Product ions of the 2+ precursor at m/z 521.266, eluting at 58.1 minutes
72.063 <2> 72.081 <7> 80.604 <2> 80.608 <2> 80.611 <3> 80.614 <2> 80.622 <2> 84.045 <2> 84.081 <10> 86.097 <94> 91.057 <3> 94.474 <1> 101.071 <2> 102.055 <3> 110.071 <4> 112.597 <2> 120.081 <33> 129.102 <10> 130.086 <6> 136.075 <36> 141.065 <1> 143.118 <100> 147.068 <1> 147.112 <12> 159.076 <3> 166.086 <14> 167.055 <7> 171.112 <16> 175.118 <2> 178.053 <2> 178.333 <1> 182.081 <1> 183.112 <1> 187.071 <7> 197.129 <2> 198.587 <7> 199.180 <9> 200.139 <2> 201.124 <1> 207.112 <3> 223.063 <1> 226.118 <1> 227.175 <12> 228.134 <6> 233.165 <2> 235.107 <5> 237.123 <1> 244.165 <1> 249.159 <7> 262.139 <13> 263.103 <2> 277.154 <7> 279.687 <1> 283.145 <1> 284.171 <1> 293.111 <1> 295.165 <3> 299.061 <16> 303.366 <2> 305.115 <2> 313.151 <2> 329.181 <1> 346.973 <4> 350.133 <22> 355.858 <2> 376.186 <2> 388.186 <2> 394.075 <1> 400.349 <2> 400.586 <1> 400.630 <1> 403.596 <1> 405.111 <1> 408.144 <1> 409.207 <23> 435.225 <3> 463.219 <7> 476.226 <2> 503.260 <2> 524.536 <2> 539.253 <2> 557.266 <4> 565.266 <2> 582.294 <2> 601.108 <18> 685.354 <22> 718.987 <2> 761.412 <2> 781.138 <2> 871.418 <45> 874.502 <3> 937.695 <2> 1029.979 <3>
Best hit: GLGEYLFDK [0.99]
Mods: none | Molecular formula: C49H72N10O15 | Calculated monoisotopic mass: 1040.5179 Da | Intensity explained: 71% | Stretches of unproven order: G1-L2, Y5-L6
Assignments:
m/z 147.112: y1
m/z 262.139: y2
m/z 409.207: y3
m/z 685.354: y5
m/z 871.418: y7
m/z 171.112: b2
m/z 228.134: b3
m/z 129.102: y1-H2O
m/z 130.086: y1-NH3
m/z 143.118: a2
m/z 200.139: a3
m/z 159.076: GE-CO internal
m/z 187.071: GE internal
m/z 235.107: FD-CO internal
m/z 249.159: YL-CO internal
m/z 263.103: FD internal
m/z 277.154: YL internal
m/z 293.111: EY internal
m/z 350.133: GEY internal
m/z 376.186: LFD internal
m/z 463.219: LGEY internal
m/z 84.045: imm E-H2O
m/z 84.081: imm K-NH3
m/z 86.097: imm L/I
m/z 102.055: imm E
m/z 120.081: imm F
m/z 136.075: imm Y

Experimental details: Sample species: Schistosoma mansoni. Recorded for this sample: material: esophageal fragment of adult worm; time: adult, 45 days after mouse infection. Enzymatic digestion was performed using trypsin. Instrument = Q Exactive HF.